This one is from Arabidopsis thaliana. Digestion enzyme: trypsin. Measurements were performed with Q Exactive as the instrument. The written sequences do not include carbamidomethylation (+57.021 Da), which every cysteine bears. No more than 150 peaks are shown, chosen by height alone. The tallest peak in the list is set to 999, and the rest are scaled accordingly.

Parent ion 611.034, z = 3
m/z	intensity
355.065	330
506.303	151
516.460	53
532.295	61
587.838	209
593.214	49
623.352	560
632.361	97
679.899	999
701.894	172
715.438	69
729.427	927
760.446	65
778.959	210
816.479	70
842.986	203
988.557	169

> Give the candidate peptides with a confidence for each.
RRTLEEILYALVVQK
Conf.: 99%

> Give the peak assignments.
506.303 b8++; 587.838 b9++; 623.352 b10++; 679.899 b11++; 729.427 b12++; 778.959 b13++; 842.986 b14++

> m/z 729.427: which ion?
The m/z 729.427 peak is b12++, meaning the first 12 residues (RRTLEEILYALV), charge 2+.

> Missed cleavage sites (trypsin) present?
Yes, 2: after R1 and R2.

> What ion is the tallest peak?
The m/z 679.899 peak is b11++, meaning the first 11 residues (RRTLEEILYAL), charge 2+.